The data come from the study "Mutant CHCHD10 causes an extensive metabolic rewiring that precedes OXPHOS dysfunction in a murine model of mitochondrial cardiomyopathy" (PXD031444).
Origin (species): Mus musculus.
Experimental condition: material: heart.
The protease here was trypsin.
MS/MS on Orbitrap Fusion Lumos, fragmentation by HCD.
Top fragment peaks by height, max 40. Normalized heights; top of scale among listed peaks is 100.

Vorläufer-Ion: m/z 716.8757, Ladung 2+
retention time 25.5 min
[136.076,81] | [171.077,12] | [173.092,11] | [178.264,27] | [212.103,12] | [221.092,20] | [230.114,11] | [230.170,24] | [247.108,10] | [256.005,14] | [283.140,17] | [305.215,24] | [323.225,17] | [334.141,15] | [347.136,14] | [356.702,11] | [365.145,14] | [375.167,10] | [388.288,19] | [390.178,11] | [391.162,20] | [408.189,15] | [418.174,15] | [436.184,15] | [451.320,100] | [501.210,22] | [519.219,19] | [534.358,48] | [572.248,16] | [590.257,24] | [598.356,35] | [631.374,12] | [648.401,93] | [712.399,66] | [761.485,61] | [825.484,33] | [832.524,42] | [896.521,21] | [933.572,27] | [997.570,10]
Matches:
1) SGYGATALNM(ox)K(tmtpro): 0.99
Molecular formula: C55[13C]7H102N14[15N]2O20S; Monoisotopic mass: 1431.7353 Da; Bond coverage: 7 of 10; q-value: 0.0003; Protein: NAD(P)H oxidoreductase RTN4IP1, mitochondrial (Rtn4ip1, Q924D0); Taxon: Mus musculus; Stretches of unproven order: S1-G4
Peak annotations:
136.076 → immonium Y
173.092 → internal AT
212.103 → internal GAT-H2O
221.092 → internal GY
230.114 → internal GAT
305.215 → whole tag
347.136 → b4-H2O
365.145 → b4
408.189 → a5
418.174 → b5-H2O
436.184 → b5
451.320 → y1
519.219 → b6-H2O
534.358 → y2-CH4SO
590.257 → b7-H2O
598.356 → y2
648.401 → y3-CH4SO
712.399 → y3
761.485 → y4-CH4SO
825.484 → y4
832.524 → y5-CH4SO
896.521 → y5
933.572 → y6-CH4SO
997.570 → y6